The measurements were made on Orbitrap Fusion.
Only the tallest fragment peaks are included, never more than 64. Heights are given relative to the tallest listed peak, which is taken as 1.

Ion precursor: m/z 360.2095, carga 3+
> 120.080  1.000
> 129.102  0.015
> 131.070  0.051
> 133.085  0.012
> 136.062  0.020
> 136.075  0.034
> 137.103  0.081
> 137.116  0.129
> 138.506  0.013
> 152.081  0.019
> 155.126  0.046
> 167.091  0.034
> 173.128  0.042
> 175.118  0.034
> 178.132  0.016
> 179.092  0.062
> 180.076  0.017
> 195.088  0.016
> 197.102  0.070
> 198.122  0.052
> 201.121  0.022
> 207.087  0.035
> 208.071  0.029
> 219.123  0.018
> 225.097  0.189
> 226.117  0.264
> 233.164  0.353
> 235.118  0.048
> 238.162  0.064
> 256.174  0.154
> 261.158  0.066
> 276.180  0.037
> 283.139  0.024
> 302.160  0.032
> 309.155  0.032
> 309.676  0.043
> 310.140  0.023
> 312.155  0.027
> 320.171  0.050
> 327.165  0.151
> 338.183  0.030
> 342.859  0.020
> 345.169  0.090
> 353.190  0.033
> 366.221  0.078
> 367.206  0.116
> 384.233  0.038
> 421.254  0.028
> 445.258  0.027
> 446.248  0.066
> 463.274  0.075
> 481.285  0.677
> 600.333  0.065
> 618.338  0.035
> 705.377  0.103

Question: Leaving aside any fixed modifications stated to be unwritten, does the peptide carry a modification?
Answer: Yes, the peptide carries a heavy SILAC label on K9.

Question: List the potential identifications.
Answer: LFLSHPQTK(+8) [99%]

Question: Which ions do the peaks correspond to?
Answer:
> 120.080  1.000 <y2-NH3 2+>
> 129.102  0.015 <?>
> 131.070  0.051 <?>
> 133.085  0.012 <?>
> 136.062  0.020 <?>
> 136.075  0.034 <?>
> 137.103  0.081 <?>
> 137.116  0.129 <y1-H2O>
> 138.506  0.013 <?>
> 152.081  0.019 <?>
> 155.126  0.046 <y1>
> 167.091  0.034 <?>
> 173.128  0.042 <internal LS-CO>
> 175.118  0.034 <?>
> 178.132  0.016 <?>
> 179.092  0.062 <?>
> 180.076  0.017 <?>
> 195.088  0.016 <?>
> 197.102  0.070 <internal SH-CO>
> 198.122  0.052 <internal PQ-CO>
> 201.121  0.022 <internal LS>
> 207.087  0.035 <internal SH-H2O>
> 208.071  0.029 <?>
> 219.123  0.018 <?>
> 225.097  0.189 <internal SH>
> 226.117  0.264 <internal PQ>
> 233.164  0.353 <a2>
> 235.118  0.048 <internal HP>
> 238.162  0.064 <y2-H2O>
> 256.174  0.154 <y2>
> 261.158  0.066 <b2>
> 276.180  0.037 <?>
> 283.139  0.024 <?>
> 302.160  0.032 <?>
> 309.155  0.032 <internal PQT-H2O>
> 309.676  0.043 <y5 2+>
> 310.140  0.023 <?>
> 312.155  0.027 <?>
> 320.171  0.050 <internal LSH-H2O>
> 327.165  0.151 <internal PQT>
> 338.183  0.030 <internal LSH>
> 342.859  0.020 <?>
> 345.169  0.090 <?>
> 353.190  0.033 <y6 2+>
> 366.221  0.078 <y3-H2O>
> 367.206  0.116 <y3-NH3>
> 384.233  0.038 <y3>
> 421.254  0.028 <?>
> 445.258  0.027 <?>
> 446.248  0.066 <?>
> 463.274  0.075 <y4-H2O>
> 481.285  0.677 <y4>
> 600.333  0.065 <y5-H2O>
> 618.338  0.035 <y5>
> 705.377  0.103 <y6>

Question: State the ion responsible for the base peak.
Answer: Peak m/z 120.080 -> y2-NH3 2+: the last 2 residues (TK), charge 2+ after loss of ammonia.

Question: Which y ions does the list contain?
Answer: y1, y2, y3, y4, y5 and y6.

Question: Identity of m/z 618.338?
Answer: The ion y5 gives the peak at m/z 618.338; it corresponds to the last 5 residues (HPQTK), charge 1+.

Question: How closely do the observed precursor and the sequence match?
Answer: Error +0.4 ppm vs. calculated m/z 360.2094.